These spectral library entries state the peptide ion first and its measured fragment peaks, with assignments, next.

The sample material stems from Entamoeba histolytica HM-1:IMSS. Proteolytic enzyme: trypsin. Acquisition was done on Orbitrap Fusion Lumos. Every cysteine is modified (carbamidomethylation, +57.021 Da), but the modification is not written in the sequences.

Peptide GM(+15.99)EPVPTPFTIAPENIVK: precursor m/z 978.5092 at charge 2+
#1 "169.133","25" = int(PV-CO)
#2 "171.113","13" = int(PT-CO)
#3 "175.119","7"
#4 "181.097","7" = int(PT-H2O)
#5 "188.038","9"
#6 "197.129","9" = int(PV)
#7 "199.108","15" = int(PT)
#8 "199.181","6"
#9 "205.064","29" = b2
#10 "209.092","6"
#11 "227.176","8"
#12 "244.213","13"
#13 "245.129","7" = int(PF)
#14 "246.182","6" = y2
#15 "249.160","7"
#16 "254.150","8"
#17 "270.108","11" = b3-CH4SO
#18 "270.218","10"
#19 "272.161","7"
#20 "280.167","7"
#21 "283.144","8"
#22 "288.203","5"
#23 "296.197","11"
#24 "311.139","10"
#25 "326.171","7" = int(EPV)
#26 "334.107","26" = b3
#27 "346.176","6" = int(TPF)
#28 "367.162","9" = b4-CH4SO
#29 "378.170","8"
#30 "388.154","8"
#31 "395.230","6" = int(PVPT)
#32 "431.160","8" = b4
#33 "466.230","8" = b5-CH4SO
#34 "502.232","9" = a5
#35 "530.226","18" = b5
#36 "584.308","12"
#37 "614.851","17" = y11(2+)
#38 "699.403","51" = y6
#39 "713.901","11" = y13(2+)
#40 "728.326","7" = b7
#41 "728.398","7"
#42 "770.440","36" = y7
#43 "870.435","5"
#44 "883.530","10" = y8
#45 "901.435","8"
#46 "959.490","7"
#47 "984.576","16" = y9
#48 "1014.519","8"
#49 "1030.529","15"
#50 "1167.603","8"
#51 "1184.623","5"
#52 "1193.598","11"
#53 "1223.610","15"
#54 "1228.694","58" = y11
#55 "1308.622","10"
#56 "1408.792","5" = y13-H2O
#57 "1409.774","6" = y13-NH3
#58 "1426.794","100" = y13
#59 "1428.756","19"
#60 "1455.665","5"
#61 "1506.680","9"
#62 "1529.782","6"
#63 "1571.686","5"
#64 "1622.905","14" = y15
P(correct): 0.99

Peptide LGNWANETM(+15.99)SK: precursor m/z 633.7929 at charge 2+
#1 "133.043","10"
#2 "136.076","7"
#3 "143.118","6" = a2
#4 "147.113","15" = y1
#5 "159.092","42" = immonium W
#6 "171.113","27" = b2
#7 "172.072","5" = int(GN)
#8 "175.119","5"
#9 "216.134","5" = y2-H2O
#10 "226.119","5"
#11 "234.145","20" = y2
#12 "240.135","4"
#13 "244.213","13"
#14 "256.108","4"
#15 "258.124","5" = int(WA)
#16 "273.135","28" = int(NW-CO)
#17 "283.104","4"
#18 "284.102","5"
#19 "285.156","62" = b3
#20 "300.203","6"
#21 "301.130","13" = int(NW)
#22 "311.172","4"
#23 "312.168","4"
#24 "317.181","7" = y3-CH4SO
#25 "341.124","5"
#26 "358.151","10" = int(GNW)
#27 "372.167","6" = int(NWA)
#28 "381.180","16" = y3
#29 "384.166","5"
#30 "412.160","7"
#31 "418.230","12" = y4-CH4SO
#32 "426.215","8"
#33 "429.187","4" = int(GNWA)
#34 "443.240","22" = a4
#35 "454.207","6" = b4-NH3
#36 "471.236","5" = b4
#37 "482.228","32" = y4
#38 "483.203","4" = y8-NH3(2+)
#39 "491.720","6" = y8(2+)
#40 "497.252","9"
#41 "525.246","10" = b5-NH3
#42 "542.273","5" = b5
#43 "547.271","7" = y5-CH4SO
#44 "550.235","4"
#45 "568.736","5" = y10-NH3(2+)
#46 "593.280","13"
#47 "611.269","18" = y5
#48 "625.280","13" = parent-NH3(2+)
#49 "661.315","33" = y6-CH4SO
#50 "708.289","6" = y6-NH3
#51 "714.343","5"
#52 "725.312","71" = y6
#53 "732.351","53" = y7-CH4SO
#54 "778.338","7" = y7-H2O
#55 "779.304","9"
#56 "796.350","100" = y7
#57 "918.431","25" = y8-CH4SO
#58 "982.428","29" = y8
#59 "992.410","7"
#60 "1072.469","5"
#61 "1089.496","14" = y10-CH4SO
#62 "1096.472","5" = y9
#63 "1136.466","8" = y10-NH3
#64 "1153.493","20" = y10
P(correct): 0.99

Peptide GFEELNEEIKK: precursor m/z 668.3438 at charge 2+
#1 "143.118","2"
#2 "147.113","21" = y1
#3 "171.113","3"
#4 "177.102","100" = a2
#5 "205.064","4"
#6 "205.097","42" = b2
#7 "213.088","2"
#8 "214.155","2"
#9 "215.139","3"
#10 "228.135","2" = int(LN)
#11 "231.098","4" = int(EE-CO)
#12 "241.082","5" = int(EE-H2O)
#13 "242.187","4" = int(IK)
#14 "244.093","6" = int(NE)
#15 "244.213","10"
#16 "249.123","3" = int(FE-CO)
#17 "257.197","3" = y2-H2O
#18 "259.092","14" = int(EE)
#19 "260.197","4"
#20 "275.208","17" = y2
#21 "277.119","4" = int(FE)
#22 "300.203","3"
#23 "306.145","2" = a3
#24 "334.140","13" = b3
#25 "354.167","3" = int(EEL-H2O)
#26 "357.178","2" = int(ELN)
#27 "359.028","5"
#28 "372.176","4" = int(EEL)
#29 "373.136","7" = int(NEE)
#30 "388.292","8" = y3
#31 "429.182","3"
#32 "435.188","2" = a4
#33 "463.183","7" = b4
#34 "468.209","3"
#35 "486.220","10" = int(EELN)
#36 "492.772","4" = y8-H2O(2+)
#37 "517.335","8" = y4
#38 "548.278","3"
#39 "557.293","12" = y9-H2O(2+)
#40 "566.299","8" = y9(2+)
#41 "586.301","2"
#42 "587.279","4"
#43 "597.251","3"
#44 "615.259","5"
#45 "628.367","2" = y5-H2O
#46 "639.831","3" = y10(2+)
#47 "646.377","8" = y5
#48 "650.296","4"
#49 "650.827","2"
#50 "659.340","2" = parent-H2O(2+)
#51 "659.839","3" = parent-H2O(2+) iso1
#52 "743.393","5" = y6-NH3
#53 "744.308","3"
#54 "760.419","29" = y6
#55 "873.503","30" = y7
#56 "948.423","3"
#57 "984.537","6" = y8-H2O
#58 "985.525","3" = y8-NH3
#59 "1002.545","32" = y8
#60 "1076.493","3"
#61 "1096.566","2"
#62 "1113.576","8" = y9-H2O
#63 "1131.588","30" = y9
#64 "1207.585","5"
P(correct): 0.99

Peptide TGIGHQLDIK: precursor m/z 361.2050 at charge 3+
#1 "113.071","4"
#2 "114.103","6"
#3 "116.071","4"
#4 "120.081","35"
#5 "129.018","30"
#6 "129.102","71" = y1-H2O
#7 "130.086","53" = y1-NH3
#8 "131.081","15" = a2
#9 "136.076","14"
#10 "141.066","5" = b2-H2O
#11 "143.118","25"
#12 "147.113","100" = y1
#13 "155.118","6"
#14 "159.077","9" = b2
#15 "166.086","45"
#16 "171.113","6"
#17 "171.149","17"
#18 "175.119","15"
#19 "183.113","6"
#20 "185.081","53"
#21 "185.165","5"
#22 "187.144","4"
#23 "195.087","9"
#24 "199.144","5"
#25 "215.103","9"
#26 "230.085","7"
#27 "232.116","4"
#28 "242.187","8" = y2-H2O
#29 "244.213","16"
#30 "247.111","16"
#31 "249.124","4"
#32 "260.197","72" = y2
#33 "263.070","14"
#34 "279.168","5"
#35 "298.140","9"
#36 "300.203","8"
#37 "323.146","10" = int(GHQ)
#38 "328.703","36"
#39 "337.198","5"
#40 "343.015","9"
#41 "359.240","4"
#42 "359.267","7"
#43 "377.215","5" = y6(2+)
#44 "405.726","11" = y7(2+)
#45 "423.235","8"
#46 "425.214","6"
#47 "433.211","6"
#48 "436.230","7" = int(IGHQ)
#49 "461.208","10"
#50 "474.292","32"
#51 "475.224","5"
#52 "488.307","5" = y4
#53 "490.780","8" = y9(2+)
#54 "494.236","10" = int(HQLD)
#55 "510.291","4"
#56 "524.283","24"
#57 "551.256","19"
#58 "557.329","35"
#59 "599.339","5" = y5-NH3
#60 "616.367","9" = y5
#61 "621.327","64"
#62 "664.341","9"
#63 "721.363","20"
#64 "810.445","10" = y7
P(correct): 0.99